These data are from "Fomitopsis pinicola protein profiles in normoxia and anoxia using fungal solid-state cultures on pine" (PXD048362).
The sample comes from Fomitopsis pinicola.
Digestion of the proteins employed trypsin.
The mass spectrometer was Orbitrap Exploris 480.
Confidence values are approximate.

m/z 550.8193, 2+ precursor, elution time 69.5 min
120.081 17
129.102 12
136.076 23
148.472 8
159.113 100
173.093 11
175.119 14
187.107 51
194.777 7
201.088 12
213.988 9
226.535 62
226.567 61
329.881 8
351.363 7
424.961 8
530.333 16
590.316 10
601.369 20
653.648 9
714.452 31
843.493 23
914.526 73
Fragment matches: 175.119: y(1) +R | 530.333: y(4) +EII | 601.369: y(5) +A | 714.452: y(6) +L | 843.493: y(7) +E | 914.526: y(8) +A | 187.107: b(2) +SV | 159.113: a(2) | 173.093: internal AE-CO | 201.088: internal AE
Call: SVAELAEIIR
Confidence in the match: 0.99
Other contenders: none
Monoisotopic mass: 1099.6237 Da
Bonds covered: 6 of 9
Order taken from the database: S1-V2, E7-I9